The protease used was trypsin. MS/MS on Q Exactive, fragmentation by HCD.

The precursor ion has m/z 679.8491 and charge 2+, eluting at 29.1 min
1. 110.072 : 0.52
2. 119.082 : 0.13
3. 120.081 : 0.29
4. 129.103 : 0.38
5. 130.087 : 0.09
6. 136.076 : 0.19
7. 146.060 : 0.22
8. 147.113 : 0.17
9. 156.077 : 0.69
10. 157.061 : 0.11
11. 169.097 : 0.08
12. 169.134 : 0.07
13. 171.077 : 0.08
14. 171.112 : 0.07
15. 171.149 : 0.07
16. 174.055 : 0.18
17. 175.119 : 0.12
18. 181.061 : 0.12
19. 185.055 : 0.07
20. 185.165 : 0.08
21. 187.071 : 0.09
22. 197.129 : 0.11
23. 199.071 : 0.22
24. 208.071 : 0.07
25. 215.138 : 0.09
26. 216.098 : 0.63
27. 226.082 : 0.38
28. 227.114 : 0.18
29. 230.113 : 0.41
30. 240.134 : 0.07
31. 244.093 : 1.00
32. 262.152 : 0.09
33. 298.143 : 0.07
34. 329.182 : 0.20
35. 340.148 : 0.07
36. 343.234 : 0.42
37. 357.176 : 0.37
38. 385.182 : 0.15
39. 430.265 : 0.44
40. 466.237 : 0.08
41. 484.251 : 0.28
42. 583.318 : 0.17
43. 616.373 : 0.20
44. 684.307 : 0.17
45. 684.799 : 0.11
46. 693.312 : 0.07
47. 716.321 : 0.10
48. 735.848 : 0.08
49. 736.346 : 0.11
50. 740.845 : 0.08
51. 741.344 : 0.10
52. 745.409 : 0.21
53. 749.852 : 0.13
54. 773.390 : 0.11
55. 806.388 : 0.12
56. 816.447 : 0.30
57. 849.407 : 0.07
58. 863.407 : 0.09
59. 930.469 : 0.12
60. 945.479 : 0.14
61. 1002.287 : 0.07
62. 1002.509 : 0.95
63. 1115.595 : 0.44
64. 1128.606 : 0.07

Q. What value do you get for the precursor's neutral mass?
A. That works out to 1357.684 Da: (m/z − 1.00728) × 2.

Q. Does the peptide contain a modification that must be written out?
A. No, none to report.

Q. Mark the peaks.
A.
y1 +K	147.113
y3 +PV	343.234
y4 +S	430.265
y7 +ESV	745.409
y8 +A	816.447
y10 +GE	1002.509
y11 +L	1115.595
b2 +NE	244.093
b3 +L	357.176
y1-H2O	129.103
y1-NH3	130.087
b2-H2O	226.082
b3-NH3	340.148
a2	216.098
a3	329.182
int. PV-CO	169.134
int. LG	171.112
int. GE	187.071
int. PV	197.129

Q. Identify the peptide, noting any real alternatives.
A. NELGEAESVSPVK - near certain

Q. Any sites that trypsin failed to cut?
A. Zero missed sites.

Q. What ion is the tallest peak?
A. The peak at m/z 244.093 belongs to b2, i.e. the first 2 residues (NE), charge 1+.

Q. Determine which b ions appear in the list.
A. b2 and b3.

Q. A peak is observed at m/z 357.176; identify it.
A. The peak at m/z 357.176 is assigned to b3, which represents the first 3 residues (NEL), charge 1+.